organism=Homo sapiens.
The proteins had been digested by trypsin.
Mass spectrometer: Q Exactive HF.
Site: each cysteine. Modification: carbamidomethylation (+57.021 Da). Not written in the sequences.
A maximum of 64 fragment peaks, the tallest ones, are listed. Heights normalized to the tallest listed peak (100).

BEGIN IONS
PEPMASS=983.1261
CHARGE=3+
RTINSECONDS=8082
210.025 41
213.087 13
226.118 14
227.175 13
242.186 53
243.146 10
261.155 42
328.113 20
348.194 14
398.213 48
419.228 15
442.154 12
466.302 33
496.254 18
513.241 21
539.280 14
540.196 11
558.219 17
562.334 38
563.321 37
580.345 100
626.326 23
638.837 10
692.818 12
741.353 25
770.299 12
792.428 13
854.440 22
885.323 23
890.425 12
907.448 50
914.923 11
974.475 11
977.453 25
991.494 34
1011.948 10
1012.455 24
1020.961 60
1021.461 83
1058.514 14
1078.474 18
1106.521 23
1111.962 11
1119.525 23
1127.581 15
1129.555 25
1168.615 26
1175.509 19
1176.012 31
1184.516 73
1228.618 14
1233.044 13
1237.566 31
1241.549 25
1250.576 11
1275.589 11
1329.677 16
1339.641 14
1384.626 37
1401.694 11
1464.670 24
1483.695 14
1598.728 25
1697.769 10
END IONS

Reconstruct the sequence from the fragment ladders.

The precursor sits at m/z 983.1261 with charge 3+, so the neutral mass is 2946.356 Da.

With water plus a proton (19.018) as the starting point, the y ladder from the C-terminus reads:
y2 261.155: +242.137 = a gap (could be E + L/I, or K + N, in either order)
y3 398.213: +137.058 = H
y4 513.241: +115.028 = D
y5 626.326: +113.085 = L/I
y6 741.353: +115.027 = D
y7 854.440: +113.087 = L/I
y8 991.494: +137.054 = H
y9 1106.521: +115.027 = D
y10 1237.566: +131.045 = M
y11 1384.626: +147.060 = F
y12 1483.695: +99.069 = V
y13 1598.728: +115.033 = D
Step from the last y ion to MH+: 1348.64 = residues not identified by this step

b series (read from the N-terminus; start 1.007, a proton):
b(n) 466.302: +465.295 = residues not identified by this step
b(n) 580.345: +114.043 = N
b(n) 792.428: +212.083 = a gap (could be D + P, in either order)
b(n) 907.448: +115.020 = D
b(n) 1119.525: +212.077 = a gap (could be D + P, in either order)
b(n) 1250.576: +131.051 = M
b(n) 1464.670: +214.094 = a gap (could be D + V, in either order)

Between the cleavages of b 1250.576 and y 1598.728, by the precursor mass: 99.07 = V

Reading, N- to C-terminus: <gap 465.295>N<gap 212.083>D<gap 212.077>MVDVFMDHLDLDH<gap 242.137> (unresolved stretches are given as masses). I and L are not distinguished.

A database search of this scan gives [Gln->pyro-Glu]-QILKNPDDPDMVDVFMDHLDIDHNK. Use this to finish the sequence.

The gap of 465.295 is [Gln->pyro-Glu]-QILK, calculated 465.295.
The gap of 212.083 is PD, calculated 212.080.
The gap of 212.077 is PD, calculated 212.080.
The gap of 242.137 is NK, calculated 242.138.
Total: 2946.353 Da calculated, 2946.356 Da from the precursor.

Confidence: confident, 99%
Assignments:
b5 580.345
y17^2+ 13C 1021.461
y20^2+ 1184.516
y17^2+ 1020.961
LK internal 242.186
b8 907.448
y3 398.213
y2 261.155
b5-H2O 562.334
y11 1384.626
b5-NH3 563.321
y8 991.494
b4 466.302
y20-NH3^2+ 1176.012
y10 1237.566
y21^2+ 1241.549
y13 1598.728
y6 741.353
prec-NH3^3+ 977.453
b13 1464.670
y17-NH3^2+ 1012.455
b10 1119.525
y9 1106.521
y5 626.326
y7 854.440
y4 513.241
PDD internal 328.113
y20-H2O^2+ 1175.509
y18^2+ 1078.474
y8^2+ 496.254
PDMVD internal 558.219
y12 1483.695
IL internal 227.175
b7 792.428
PD internal 213.087
y11^2+ 692.818
NPDD internal 442.154
b8-NH3 890.425
PDDPD internal 540.196
y8-NH3 974.475
y15^2+ 914.923
b22^2+ 1275.589
b11 1250.576
y17-H2O^2+ 1011.948
y2-H2O 243.146